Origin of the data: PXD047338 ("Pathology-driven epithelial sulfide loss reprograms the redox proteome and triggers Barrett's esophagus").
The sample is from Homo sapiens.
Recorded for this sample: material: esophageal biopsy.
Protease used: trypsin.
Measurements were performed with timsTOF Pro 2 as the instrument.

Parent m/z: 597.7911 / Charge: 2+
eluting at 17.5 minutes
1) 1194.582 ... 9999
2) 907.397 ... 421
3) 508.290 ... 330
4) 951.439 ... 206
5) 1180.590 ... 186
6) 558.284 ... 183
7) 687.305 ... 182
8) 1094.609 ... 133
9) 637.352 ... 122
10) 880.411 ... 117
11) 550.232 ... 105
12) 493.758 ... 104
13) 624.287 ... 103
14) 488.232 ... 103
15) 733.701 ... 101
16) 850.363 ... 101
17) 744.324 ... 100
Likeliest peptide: SRANEEYGLR
Probability correct: 0.90
Modified residues: none
Monoisotopic mass: 1193.5789 Da
Error: -9.4 ppm
Matched intensity: 90%
Cleavages seen: 5 of 9
From protein: Tight junction protein 2 (TJP2, Q9UDY2)
Measured neutral mass: 1193.568 Da
Stretches of unproven order: S1-R2, N4-E6, L9-R10
Assigned peaks: 508.290 y4, 880.411 y7, 951.439 y8, 687.305 b6, 850.363 b7, 907.397 b8, 1194.582 prec